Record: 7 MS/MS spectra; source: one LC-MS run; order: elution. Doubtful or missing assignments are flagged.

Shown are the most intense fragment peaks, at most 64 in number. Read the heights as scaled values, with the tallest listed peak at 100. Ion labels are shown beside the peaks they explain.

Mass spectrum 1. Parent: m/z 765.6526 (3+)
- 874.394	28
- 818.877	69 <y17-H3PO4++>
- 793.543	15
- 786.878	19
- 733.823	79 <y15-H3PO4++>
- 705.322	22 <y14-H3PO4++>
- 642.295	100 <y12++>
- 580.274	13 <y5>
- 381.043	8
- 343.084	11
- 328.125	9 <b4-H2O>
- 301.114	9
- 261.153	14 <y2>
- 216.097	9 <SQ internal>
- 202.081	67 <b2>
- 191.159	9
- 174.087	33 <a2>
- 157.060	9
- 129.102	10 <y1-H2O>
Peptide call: NSGSSQGLGGS(+79.97)PGSHSHTTM(+15.99)ANK
How sure: 0.85
Mods: phosphorylation on S11 and oxidation on M20
Calculated monoisotopic mass: 2293.9383 Da
Order not shown by the fragments: N1-S2, G3-S11, P12-T18, T19-A21, N22-K23

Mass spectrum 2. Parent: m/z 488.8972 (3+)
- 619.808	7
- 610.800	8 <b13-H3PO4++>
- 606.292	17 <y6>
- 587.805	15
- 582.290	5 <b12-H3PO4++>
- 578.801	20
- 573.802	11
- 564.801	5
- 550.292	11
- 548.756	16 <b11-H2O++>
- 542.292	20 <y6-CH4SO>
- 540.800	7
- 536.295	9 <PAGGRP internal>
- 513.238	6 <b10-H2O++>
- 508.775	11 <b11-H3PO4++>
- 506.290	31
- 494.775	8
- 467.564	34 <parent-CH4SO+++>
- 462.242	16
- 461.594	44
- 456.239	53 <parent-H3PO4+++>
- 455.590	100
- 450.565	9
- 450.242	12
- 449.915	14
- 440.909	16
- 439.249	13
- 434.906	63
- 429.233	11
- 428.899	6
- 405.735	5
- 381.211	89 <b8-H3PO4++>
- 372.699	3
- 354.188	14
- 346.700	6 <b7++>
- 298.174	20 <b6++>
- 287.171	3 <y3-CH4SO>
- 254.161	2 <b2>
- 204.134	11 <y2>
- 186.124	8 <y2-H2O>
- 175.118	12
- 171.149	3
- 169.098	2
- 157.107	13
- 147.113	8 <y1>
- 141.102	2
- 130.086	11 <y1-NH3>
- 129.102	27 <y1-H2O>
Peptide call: RPAGGRPS(+79.97)PSAM(+15.99)GK
How sure: 0.99
Mods: phosphorylation on S8 and oxidation on M12
Calculated monoisotopic mass: 1463.6704 Da
Order not shown by the fragments: R1-P2, A3-R6, P9-M12

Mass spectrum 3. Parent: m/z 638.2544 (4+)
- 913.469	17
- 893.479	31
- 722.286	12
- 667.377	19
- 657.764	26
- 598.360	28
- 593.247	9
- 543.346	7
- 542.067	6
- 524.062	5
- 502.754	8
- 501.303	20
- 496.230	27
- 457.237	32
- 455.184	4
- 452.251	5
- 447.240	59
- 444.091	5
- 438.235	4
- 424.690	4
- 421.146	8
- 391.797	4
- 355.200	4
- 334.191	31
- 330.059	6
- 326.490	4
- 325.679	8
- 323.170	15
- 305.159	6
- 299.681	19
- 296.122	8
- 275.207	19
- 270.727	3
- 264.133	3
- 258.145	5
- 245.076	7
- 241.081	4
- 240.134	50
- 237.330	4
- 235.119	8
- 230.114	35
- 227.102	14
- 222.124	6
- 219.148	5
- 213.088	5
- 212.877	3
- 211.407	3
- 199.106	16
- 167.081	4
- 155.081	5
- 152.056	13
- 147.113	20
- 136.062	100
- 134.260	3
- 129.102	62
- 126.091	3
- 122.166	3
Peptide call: not identified

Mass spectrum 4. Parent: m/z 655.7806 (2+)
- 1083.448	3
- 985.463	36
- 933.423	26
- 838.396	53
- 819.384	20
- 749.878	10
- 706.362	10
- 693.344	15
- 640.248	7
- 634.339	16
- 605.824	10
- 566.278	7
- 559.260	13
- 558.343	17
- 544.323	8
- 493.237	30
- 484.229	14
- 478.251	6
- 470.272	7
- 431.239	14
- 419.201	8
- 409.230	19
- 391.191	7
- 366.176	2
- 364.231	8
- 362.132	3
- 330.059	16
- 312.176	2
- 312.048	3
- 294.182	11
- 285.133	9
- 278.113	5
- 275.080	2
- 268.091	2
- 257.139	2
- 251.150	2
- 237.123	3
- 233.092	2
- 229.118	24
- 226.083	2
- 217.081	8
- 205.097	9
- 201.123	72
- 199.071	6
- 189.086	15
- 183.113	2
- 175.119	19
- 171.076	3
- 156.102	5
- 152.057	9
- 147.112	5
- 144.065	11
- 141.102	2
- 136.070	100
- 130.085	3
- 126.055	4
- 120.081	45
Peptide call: no peptide assigned

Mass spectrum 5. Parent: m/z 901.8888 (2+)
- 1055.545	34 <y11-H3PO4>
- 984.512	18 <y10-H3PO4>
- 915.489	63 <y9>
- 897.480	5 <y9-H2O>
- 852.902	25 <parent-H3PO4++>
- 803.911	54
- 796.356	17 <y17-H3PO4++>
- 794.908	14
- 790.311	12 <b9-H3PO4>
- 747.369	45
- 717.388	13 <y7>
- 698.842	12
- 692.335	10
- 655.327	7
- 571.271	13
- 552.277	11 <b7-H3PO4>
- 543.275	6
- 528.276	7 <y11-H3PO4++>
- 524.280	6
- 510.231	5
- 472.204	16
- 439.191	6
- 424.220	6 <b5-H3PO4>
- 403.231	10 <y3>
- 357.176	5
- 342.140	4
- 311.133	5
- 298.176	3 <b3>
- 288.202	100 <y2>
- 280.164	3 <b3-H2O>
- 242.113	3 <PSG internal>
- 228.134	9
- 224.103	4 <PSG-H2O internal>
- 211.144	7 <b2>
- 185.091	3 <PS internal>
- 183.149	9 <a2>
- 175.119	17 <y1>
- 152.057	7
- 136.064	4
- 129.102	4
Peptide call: LPSGS(+79.97)GAAS(+79.97)PTGSAVDIR
How sure: 0.85
Also possible: LPS(+79.97)GSGAAS(+79.97)PTGSAVDIR, 0.15
Mods: phosphorylation on S5 and phosphorylation on S9
Calculated monoisotopic mass: 1801.7649 Da
Order not shown by the fragments: L1-P2, G4-S9, P10-T11, G12-V15

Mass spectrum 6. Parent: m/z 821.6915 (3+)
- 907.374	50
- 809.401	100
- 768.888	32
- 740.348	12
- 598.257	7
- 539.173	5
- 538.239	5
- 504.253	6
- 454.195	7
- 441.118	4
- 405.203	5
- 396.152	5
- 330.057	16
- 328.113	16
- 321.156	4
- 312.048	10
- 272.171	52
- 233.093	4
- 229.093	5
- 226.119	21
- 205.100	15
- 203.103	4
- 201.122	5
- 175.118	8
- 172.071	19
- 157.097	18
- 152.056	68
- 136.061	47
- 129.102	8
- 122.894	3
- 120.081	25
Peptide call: no confident match

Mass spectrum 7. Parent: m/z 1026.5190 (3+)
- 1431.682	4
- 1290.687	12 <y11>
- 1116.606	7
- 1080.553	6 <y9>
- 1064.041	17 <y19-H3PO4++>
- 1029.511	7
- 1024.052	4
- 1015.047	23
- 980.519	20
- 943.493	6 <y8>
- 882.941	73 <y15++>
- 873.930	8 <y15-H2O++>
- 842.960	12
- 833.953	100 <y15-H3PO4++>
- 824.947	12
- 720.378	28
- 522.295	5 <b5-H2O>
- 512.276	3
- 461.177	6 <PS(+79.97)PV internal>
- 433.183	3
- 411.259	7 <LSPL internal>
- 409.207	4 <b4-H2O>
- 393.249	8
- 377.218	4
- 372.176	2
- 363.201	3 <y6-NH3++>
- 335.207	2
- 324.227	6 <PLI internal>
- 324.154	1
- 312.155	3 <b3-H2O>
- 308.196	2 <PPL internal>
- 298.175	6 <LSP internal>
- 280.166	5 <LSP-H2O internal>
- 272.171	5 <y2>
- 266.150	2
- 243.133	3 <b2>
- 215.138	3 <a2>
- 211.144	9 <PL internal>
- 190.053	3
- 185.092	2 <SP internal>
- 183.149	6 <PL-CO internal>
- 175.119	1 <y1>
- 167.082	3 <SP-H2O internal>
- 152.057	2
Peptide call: ELSPLISLPS(+79.97)PVPPLS(+79.97)PIHSNQQTLPR
How sure: 0.55
Also possible: ELS(+79.97)PLISLPSPVPPLS(+79.97)PIHSNQQTLPR, 0.25; ELSPLIS(+79.97)LPSPVPPLS(+79.97)PIHSNQQTLPR, 0.05

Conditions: Organism of origin: Homo sapiens. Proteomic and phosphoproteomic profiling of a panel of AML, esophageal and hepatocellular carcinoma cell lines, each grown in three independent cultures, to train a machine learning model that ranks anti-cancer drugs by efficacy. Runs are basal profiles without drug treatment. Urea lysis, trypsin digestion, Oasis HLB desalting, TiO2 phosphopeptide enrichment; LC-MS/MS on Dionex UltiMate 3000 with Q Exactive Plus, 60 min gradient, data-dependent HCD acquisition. Recorded for this sample: material: cancer cell line. Digestion was done with trypsin. Acquisition was done on Q Exactive Plus.